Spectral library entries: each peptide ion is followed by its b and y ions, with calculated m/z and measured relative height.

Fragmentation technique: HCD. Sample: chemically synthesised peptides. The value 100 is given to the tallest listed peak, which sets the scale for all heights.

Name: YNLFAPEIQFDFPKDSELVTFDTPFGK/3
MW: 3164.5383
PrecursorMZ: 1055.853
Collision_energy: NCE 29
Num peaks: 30
147.113 1 y1
204.134 3 y2
278.114 100 b2
351.203 1 y3
391.198 45 b3
448.255 27 y4
538.266 7 b4
549.303 18 y5
609.303 11 b5
664.330 5 y6
811.398 4 y7
840.928 3 y15^2
912.446 10 y8
913.443 7 b15^2
914.462 3 y16^2
1011.515 4 y9
1045.510 2 y18^2
1109.539 3 y19^2
1124.599 2 y10
1230.602 1 y21^2
1253.641 1 y11
1279.129 33 y22^2
1314.647 14 y23^2
1340.673 3 y12
1388.181 7 y24^2
1444.723 2 y25^2
1455.700 2 y13
1680.848 4 y15
1827.916 2 y16
1942.943 1 y17

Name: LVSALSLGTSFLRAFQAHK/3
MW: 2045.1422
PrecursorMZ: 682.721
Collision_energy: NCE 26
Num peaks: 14
147.113 2 y1
213.160 27 b2
300.192 6 b3
371.229 4 b4
571.345 2 b6
602.833 2 y10^2
653.357 2 y11^2
681.867 20 y12^2
738.410 10 y13^2
781.926 29 y14^2
838.468 17 y15^2
873.986 10 y16^2
917.502 100 y17^2
967.036 3 y18^2

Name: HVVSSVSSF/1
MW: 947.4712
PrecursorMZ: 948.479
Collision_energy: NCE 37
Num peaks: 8
166.086 2 y1
237.135 100 b2
253.118 3 y2
336.203 28 b3
340.150 2 y3
423.235 6 b4
510.267 6 b5
609.336 2 b6

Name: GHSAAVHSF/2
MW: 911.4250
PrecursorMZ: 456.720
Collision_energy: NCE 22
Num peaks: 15
166.086 4 y1
195.088 100 b2
253.118 29 y2
282.120 14 b3
330.664 54 b7^2
374.180 54 b8^2
390.177 20 y3
424.194 10 b5
428.209 7 y8^2
489.246 4 y4
523.262 24 b6
560.283 7 y5
631.320 23 y6
660.321 19 b7
718.352 96 y7